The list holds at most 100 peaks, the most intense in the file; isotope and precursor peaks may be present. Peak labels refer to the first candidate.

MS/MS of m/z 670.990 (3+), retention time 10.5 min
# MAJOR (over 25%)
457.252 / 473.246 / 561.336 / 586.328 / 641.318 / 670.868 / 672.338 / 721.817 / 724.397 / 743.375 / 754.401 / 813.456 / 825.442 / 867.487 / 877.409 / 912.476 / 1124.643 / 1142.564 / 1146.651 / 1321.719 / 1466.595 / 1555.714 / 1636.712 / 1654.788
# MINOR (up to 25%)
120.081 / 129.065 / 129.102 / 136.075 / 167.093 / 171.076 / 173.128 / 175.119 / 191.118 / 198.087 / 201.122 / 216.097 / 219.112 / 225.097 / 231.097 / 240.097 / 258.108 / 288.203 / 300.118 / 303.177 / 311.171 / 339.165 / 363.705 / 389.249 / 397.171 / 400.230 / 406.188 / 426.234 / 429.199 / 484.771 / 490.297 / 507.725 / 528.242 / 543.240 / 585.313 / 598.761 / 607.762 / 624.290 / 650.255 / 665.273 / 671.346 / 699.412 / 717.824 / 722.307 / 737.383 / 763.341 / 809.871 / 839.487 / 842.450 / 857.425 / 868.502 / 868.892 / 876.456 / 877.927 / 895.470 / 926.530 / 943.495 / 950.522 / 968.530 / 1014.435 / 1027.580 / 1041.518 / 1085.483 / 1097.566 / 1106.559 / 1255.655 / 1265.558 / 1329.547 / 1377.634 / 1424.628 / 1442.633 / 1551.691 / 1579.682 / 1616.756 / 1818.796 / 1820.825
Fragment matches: 175.119 y1, 406.188 y3, 650.255 y5, 763.341 y6, 1014.435 y8, 507.725 y8²⁺, 1085.483 y9, 543.240 y9²⁺, 607.762 y10²⁺, 1329.547 y11, 665.273 y11²⁺, 1442.633 y12, 721.817 y12²⁺, 1555.714 y13, 1654.788 y14, 258.108 b2, 598.761 y10-H2O²⁺, 1424.628 y12-H2O, 240.097 b2-H2O, 339.165 b3-H2O
Matches:
  EQVVILDEAHNIEDC[+57.0215]AR (near certain)
Calculated mass: 2009.9477 Da
Backbone bonds with an ion: 12 of 16
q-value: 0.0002
Observed mass: 2009.948 Da
Residues the ladder does not order: E1-Q2, H10-N11, E13-D14, C15-A16

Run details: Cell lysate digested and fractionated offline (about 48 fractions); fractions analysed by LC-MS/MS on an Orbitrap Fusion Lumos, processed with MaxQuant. Proteins were digested with trypsin. Source instrument: Orbitrap Fusion Lumos.